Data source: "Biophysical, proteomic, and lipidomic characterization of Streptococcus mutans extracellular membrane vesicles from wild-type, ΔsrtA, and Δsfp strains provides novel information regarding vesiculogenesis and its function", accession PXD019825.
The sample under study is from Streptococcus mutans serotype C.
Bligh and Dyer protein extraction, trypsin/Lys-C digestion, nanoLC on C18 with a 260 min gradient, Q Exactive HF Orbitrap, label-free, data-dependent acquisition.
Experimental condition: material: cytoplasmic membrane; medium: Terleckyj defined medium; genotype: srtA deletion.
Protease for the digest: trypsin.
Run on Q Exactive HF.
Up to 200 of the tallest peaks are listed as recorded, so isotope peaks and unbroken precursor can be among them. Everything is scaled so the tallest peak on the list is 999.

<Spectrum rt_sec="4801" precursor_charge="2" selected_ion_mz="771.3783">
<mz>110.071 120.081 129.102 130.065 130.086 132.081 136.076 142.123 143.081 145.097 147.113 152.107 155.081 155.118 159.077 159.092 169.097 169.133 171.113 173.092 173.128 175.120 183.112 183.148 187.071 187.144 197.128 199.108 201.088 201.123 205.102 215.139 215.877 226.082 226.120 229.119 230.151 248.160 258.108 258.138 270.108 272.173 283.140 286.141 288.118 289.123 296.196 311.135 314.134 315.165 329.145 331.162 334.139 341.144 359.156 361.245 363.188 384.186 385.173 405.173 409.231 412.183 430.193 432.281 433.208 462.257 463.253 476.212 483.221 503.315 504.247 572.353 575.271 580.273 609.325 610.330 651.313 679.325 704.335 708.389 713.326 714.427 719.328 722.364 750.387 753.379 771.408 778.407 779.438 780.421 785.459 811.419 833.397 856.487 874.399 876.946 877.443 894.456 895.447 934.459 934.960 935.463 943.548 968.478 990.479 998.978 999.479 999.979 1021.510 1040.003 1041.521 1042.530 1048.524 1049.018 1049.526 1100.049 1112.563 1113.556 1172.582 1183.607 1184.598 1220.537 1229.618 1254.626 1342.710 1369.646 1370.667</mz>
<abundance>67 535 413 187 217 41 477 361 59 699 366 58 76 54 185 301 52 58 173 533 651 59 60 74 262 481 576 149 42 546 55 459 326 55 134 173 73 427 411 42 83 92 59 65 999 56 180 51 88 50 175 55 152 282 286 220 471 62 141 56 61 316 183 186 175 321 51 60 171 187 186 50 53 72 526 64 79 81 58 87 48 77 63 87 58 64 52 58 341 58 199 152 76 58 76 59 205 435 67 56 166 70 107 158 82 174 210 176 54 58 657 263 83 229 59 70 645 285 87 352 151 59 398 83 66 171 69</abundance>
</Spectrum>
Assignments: 120.081 [F immonium], 129.102 [y1-18], 130.086 [y1-17], 143.081 [int. AA], 145.097 [a2], 147.113 [y1], 155.081 [b2-18], 159.077 [int. AD-28], 171.113 [int. AV], 173.092 [b2], 187.071 [int. AD], 258.108 [int. ADA], 270.108 [b3-18], 286.141 [int. DAV], 288.118 [b3], 289.123 [b3+i], 329.145 [int. ADAA], 331.162 [a4], 334.139 [int. AFD], 341.144 [b4-18], 359.156 [b4], 363.188 [y3], 412.183 [b5-18], 430.193 [b5], 433.208 [int. FDAV], 462.257 [y4], 483.221 [b6-18], 609.325 [y5], 610.330 [y5+i], 708.389 [y6], 779.438 [y7], 877.443 [y8-17], 894.456 [y8], 1041.521 [y9], 1042.530 [y9+i], 1112.563 [y10], 1183.607 [y11], 1254.626 [y12], 1369.646 [y13]
Assignment: TADAAAFDAVFVSEK - confident
PTMs: none
Monoisotopic mass: 1540.7409 Da
Mass error: +0.7 ppm
Cleavages seen: 12 of 14
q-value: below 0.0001
Protein's organism: Streptococcus mutans
Measured neutral mass: 1540.742 Da
Order not shown by the fragments: T1-A2, S13-E14